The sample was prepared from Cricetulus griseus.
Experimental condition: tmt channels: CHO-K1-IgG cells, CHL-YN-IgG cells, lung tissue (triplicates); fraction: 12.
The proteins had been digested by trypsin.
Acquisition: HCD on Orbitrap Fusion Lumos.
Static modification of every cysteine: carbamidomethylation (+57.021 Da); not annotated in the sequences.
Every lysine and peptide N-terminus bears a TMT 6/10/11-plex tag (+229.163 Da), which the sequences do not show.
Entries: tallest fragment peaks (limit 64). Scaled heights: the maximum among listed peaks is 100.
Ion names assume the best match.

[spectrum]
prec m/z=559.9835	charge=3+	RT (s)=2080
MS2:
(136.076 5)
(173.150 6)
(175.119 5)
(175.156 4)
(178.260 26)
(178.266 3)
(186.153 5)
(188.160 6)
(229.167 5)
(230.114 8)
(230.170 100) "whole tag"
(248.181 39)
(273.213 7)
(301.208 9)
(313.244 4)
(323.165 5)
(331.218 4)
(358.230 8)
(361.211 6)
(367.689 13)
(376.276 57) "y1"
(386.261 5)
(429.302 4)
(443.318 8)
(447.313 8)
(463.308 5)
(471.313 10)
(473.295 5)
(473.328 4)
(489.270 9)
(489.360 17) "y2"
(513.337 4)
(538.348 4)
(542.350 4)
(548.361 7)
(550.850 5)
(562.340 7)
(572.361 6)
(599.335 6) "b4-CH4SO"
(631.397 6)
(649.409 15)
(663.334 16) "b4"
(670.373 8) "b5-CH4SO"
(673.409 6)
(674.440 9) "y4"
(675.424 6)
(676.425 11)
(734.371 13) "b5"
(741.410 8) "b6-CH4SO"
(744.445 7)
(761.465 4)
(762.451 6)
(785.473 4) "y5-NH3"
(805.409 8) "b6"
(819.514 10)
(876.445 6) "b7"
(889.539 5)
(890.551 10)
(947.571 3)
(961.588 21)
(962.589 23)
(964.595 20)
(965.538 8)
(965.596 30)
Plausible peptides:
* M[Oxidation]ATNAAAQNAIK (very high, 99%)
Modifications: oxidation on M1 | Molecular formula: C65[13C]8H126N18[15N]2O22S | Intensity explained: 36% | Residues the ladder does not order: M1-N4, N9-A10
Probably co-isolated: AGITTAK, charge 2, m/z 560.36; its peaks: b2 358.23, y2 447.31, b3 471.31, y3 548.36, b4 572.36, y4 649.41, b5 673.41, b6 744.45, y6 819.51